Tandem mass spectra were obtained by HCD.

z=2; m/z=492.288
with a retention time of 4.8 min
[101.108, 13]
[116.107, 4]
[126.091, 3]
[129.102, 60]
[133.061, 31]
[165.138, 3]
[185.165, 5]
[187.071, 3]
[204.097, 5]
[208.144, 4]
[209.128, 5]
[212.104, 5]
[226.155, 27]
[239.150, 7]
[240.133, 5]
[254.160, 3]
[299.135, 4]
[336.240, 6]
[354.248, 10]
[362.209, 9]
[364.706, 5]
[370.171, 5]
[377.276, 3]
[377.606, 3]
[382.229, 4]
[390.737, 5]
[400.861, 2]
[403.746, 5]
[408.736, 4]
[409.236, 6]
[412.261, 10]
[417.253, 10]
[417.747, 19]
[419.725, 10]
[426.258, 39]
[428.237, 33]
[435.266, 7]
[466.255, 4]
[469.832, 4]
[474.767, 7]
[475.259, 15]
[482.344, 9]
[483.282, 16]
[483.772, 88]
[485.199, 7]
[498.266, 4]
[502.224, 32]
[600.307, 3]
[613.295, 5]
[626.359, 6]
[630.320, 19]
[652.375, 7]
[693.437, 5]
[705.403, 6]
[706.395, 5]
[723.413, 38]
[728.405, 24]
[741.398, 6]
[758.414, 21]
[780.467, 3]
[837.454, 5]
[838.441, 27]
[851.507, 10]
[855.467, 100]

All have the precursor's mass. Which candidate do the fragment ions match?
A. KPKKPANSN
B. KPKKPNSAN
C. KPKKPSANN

Best fit: B
b and y ions that find a matching peak: 11 for A, 15 for B and 11 for C.

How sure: 0.99
Ion assignments:
101.108,a1
133.061,y1
187.071,y2-NH3
204.097,y2
208.144,b2-H2O
209.128,b2-NH3
212.104,internal PN
226.155,b2
299.135,internal PNS
336.240,b3-H2O
354.248,b3
370.171,internal PNSA
382.229,b7-NH3(2+)
390.737,b7(2+)
417.253,b8-H2O(2+)
417.747,b8-NH3(2+)
419.725,y8-NH3(2+)
426.258,b8(2+)
428.237,y8(2+)
482.344,b4
483.282,p-H2O(2+)
483.772,p-NH3(2+)
485.199,y5-NH3
502.224,y5
613.295,y6-NH3
630.320,y6
652.375,internal PKKPNS
693.437,b6
758.414,y7
780.467,b7
837.454,y8-H2O
838.441,y8-NH3
851.507,b8
855.467,y8